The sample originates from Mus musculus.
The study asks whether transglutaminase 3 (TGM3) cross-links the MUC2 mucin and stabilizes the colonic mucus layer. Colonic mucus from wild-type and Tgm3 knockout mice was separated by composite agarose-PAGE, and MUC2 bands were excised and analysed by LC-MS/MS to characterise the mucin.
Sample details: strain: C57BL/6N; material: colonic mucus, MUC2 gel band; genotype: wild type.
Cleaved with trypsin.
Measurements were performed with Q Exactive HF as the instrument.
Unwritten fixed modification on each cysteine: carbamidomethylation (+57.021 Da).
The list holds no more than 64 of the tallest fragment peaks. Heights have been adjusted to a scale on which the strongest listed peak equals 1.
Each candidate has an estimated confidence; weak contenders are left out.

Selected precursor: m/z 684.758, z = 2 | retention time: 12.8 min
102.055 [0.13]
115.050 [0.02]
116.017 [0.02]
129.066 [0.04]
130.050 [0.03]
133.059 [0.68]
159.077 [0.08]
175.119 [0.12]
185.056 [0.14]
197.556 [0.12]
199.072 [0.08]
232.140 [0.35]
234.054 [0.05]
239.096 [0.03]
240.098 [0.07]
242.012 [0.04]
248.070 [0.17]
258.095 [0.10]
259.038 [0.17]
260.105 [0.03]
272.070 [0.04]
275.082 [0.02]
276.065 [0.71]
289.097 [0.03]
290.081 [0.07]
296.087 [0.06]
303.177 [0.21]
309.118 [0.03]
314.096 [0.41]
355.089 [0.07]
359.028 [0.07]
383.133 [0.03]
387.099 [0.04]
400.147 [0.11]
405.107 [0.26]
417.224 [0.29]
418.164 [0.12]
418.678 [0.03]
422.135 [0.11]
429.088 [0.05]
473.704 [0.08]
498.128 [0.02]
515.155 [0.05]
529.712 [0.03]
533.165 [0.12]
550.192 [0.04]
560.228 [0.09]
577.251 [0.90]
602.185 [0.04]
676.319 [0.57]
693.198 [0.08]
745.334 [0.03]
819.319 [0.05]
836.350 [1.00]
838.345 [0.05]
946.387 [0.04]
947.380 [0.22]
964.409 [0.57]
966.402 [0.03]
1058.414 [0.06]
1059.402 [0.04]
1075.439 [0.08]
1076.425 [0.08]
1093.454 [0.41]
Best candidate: DCEQCVCNAGR
Conf.: very high, 99%
Could also be: none in contention
Protein match: Mucin-2 (Muc2, Q80Z19) | Taxon: Mus musculus | Precursor neutral mass: 1367.501 Da | Termini: one end was not made by the enzyme
Ions assigned:
imm E	102.06
internal AG	129.07
y1	175.12
y2	232.14
a2	248.07
internal CV	260.11
internal CE-H2O	272.07
internal CN	275.08
b2	276.07
internal QC	289.10
internal CE	290.08
y3	303.18
b3-H2O	387.10
b3	405.11
y4	417.22
y7 2+	418.68
b4-H2O	515.16
b4	533.17
y5-NH3	560.23
y5	577.25
y6	676.32
b5	693.20
y7-NH3	819.32
y7	836.35
y8-NH3	947.38
y8	964.41
y9-H2O	1075.44
y9-NH3	1076.43
y9	1093.45